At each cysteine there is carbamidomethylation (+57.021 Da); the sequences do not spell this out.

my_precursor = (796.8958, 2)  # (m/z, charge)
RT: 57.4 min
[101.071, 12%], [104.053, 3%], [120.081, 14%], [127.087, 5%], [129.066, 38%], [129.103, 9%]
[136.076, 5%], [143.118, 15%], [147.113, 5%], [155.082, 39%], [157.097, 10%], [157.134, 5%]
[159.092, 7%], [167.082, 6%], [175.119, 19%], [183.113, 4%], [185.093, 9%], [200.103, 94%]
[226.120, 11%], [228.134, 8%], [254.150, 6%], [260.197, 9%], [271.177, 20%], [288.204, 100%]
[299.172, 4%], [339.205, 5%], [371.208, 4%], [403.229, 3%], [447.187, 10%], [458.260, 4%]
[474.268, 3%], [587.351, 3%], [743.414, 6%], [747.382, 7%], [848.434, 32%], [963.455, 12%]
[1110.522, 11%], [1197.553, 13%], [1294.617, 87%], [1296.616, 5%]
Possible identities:
1. GAAVPSFDTCIADIR: 99%
Molecular formula: C68H109N19O23S
Monoisotopic mass: 1591.7664 Da
Precursor mass error: +6.7 ppm
Backbone bonds with an ion: 13 of 14
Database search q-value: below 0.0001
Source protein: L-seryl-tRNA(Sec) selenium transferase (selA, A0AA87NTX1)
Fragment annotation: 288.20 y2+ | 200.10 b3+ | 1294.62 y11+ | 129.07 b2+ | 848.43 y7+ | 271.18 y2-NH3+ | 175.12 y1+ | 120.08 imm. F | 1197.55 y10+ | 101.07 a2+ | 963.46 y8+ | 1110.52 y9+ | 447.19 internal-PSFD | 157.10 internal-PS-CO | 185.09 internal-PS | 747.38 y6+ | 167.08 internal-PS-H2O | 339.21 internal-AAVP | 299.17 b4+ | 587.35 y5+ | 403.23 y3+ | 474.27 y4+

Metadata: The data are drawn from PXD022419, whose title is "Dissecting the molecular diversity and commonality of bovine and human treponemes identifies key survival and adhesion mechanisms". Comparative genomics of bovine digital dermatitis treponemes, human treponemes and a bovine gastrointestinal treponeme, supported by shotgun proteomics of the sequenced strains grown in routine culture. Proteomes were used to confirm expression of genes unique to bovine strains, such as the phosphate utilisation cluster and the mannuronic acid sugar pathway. Proteolysis: trypsin. MS/MS acquired on Q Exactive.